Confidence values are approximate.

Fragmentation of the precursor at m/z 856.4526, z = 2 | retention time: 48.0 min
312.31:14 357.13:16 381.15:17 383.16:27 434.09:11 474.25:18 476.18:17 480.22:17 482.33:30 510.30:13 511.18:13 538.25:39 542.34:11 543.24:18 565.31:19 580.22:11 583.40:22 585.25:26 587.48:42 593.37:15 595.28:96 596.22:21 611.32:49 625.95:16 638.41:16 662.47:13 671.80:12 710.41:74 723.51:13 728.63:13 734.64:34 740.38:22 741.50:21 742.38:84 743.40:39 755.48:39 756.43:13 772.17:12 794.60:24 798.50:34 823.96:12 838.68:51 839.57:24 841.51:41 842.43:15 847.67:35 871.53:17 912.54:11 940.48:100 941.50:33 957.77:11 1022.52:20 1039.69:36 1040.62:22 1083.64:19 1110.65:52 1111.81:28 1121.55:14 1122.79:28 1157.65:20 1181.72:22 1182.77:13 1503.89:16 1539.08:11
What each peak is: 312.31 y2 +HR; 538.25 y4 +PE; 595.28 y5 +G; 742.38 y6 +F; 841.51 y7 +V; 940.48 y8 +V; 1039.69 y9 +V; 1110.65 y10 +A; 1181.72 y11 +A; 734.64 y14 2+ +ANT; 871.53 b9; 1022.52 y9-NH3; 585.25 b6-NH3; 1157.65 b12-NH3; 847.67 prec-H2O 2+; 596.22 y5 13C; 743.40 y6 13C; 842.43 y7 13C; 941.50 y8 13C; 1040.62 y9 13C; 1111.81 y10 13C; 1182.77 y11 13C
Top hit: MIANTAAVVVFGPEHR
ID confidence: 99%
Backbone bonds with an ion: 10 of 15

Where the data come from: Sample source (organism): Cutibacterium granulosum DSM 20700. Digest: trypsin. Setup: Orbitrap Fusion Lumos, CID. Fragment m/z values are accurate only to about 0.5.